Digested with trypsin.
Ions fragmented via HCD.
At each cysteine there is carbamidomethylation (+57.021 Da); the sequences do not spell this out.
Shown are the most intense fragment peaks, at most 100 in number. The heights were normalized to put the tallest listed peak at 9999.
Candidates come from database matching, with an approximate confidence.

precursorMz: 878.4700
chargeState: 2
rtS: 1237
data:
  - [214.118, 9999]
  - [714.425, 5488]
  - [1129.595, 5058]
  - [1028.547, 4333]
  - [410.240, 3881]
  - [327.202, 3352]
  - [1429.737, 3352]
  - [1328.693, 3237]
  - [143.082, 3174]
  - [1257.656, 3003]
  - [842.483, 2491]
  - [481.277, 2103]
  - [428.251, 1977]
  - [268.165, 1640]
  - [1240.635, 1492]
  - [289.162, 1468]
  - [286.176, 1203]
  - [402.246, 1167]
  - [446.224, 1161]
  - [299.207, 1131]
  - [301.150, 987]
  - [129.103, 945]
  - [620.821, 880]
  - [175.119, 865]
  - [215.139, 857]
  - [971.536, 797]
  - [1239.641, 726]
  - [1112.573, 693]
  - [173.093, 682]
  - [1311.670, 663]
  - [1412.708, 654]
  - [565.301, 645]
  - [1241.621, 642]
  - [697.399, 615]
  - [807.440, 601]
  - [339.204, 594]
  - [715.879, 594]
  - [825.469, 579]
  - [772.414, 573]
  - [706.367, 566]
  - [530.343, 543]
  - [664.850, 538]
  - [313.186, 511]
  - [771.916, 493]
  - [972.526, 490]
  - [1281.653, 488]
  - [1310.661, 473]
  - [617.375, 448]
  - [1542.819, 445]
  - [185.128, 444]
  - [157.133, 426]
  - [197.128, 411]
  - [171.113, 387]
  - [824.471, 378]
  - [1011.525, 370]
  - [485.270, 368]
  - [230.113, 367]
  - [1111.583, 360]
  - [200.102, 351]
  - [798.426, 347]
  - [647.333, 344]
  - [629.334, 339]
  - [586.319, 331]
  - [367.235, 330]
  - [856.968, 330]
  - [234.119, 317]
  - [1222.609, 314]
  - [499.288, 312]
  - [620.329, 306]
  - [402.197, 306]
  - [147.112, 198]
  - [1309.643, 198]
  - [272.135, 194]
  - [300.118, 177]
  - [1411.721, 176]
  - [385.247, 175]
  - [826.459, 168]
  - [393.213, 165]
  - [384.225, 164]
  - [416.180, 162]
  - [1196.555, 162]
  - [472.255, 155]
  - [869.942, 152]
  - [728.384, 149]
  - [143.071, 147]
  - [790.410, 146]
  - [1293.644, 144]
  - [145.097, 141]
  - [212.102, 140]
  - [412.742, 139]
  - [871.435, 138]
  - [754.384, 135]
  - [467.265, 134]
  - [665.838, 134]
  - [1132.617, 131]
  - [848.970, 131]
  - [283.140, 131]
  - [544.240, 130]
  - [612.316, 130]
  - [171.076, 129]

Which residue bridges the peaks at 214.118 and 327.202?
The spacing comes out at 113.084. That corresponds to leucine or isoleucine (L/I), residue mass 113.084.

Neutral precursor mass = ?
Mass (neutral) 1754.925 Da, computed as (m/z − 1.00728) × 2.

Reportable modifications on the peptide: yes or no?
Yep: carbamylation on the N-terminus.

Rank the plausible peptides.
[Carbamyl]-VALTAQTGEQPSKINR, secure, 99%

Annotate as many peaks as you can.
143.082  b1
145.097  int. TA-CO
157.133  int. AL-CO
173.093  int. TA
175.119  y1
185.128  int. AL
197.128  int. LT-H2O
200.102  int. AQ
212.102  int. QT-H2O
214.118  b2
215.139  int. LT
230.113  int. QT
268.165  int. ALT-H2O
272.135  y2-NH3
283.140  int. TAQ-H2O
286.176  int. ALT
289.162  y2
299.207  a3
301.150  int. TAQ
313.186  int. PSK
327.202  b3
402.197  int. TAQT
402.246  y3
410.240  b4-H2O
416.180  int. QTGE
428.251  b4
481.277  b5-H2O
499.288  b5
530.343  y4
565.301  y10^2
617.375  y5
620.329  y11-H2O^2
620.821  y11-NH3^2
629.334  y11^2
664.850  y12^2
697.399  y6-NH3
706.367  y13-H2O^2
714.425  y6
771.916  y14^2
772.414  y14^2+i
798.426  y15-H2O^2
807.440  y15^2
824.471  y7-H2O
842.483  y7
971.536  y8
1011.525  y9-NH3
1028.547  y9
1111.583  y10-H2O
1112.573  y10-NH3
1129.595  y10
1239.641  y11-H2O
1240.635  y11-NH3
1257.656  y11
1311.670  y12-NH3
1328.693  y12
1411.721  y13-H2O
1412.708  y13-NH3
1429.737  y13
1542.819  y14

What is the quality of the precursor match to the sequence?
Error in ppm: -1.2 (calculated m/z 878.4710).

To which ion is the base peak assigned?
At m/z 214.118: b2, corresponding to the first 2 residues (VA), charge 1+.

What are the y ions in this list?
y1, y2, y3, y4, y5, y6, y7, y8, y9, y10, y11, y12, y13, y14 and y15.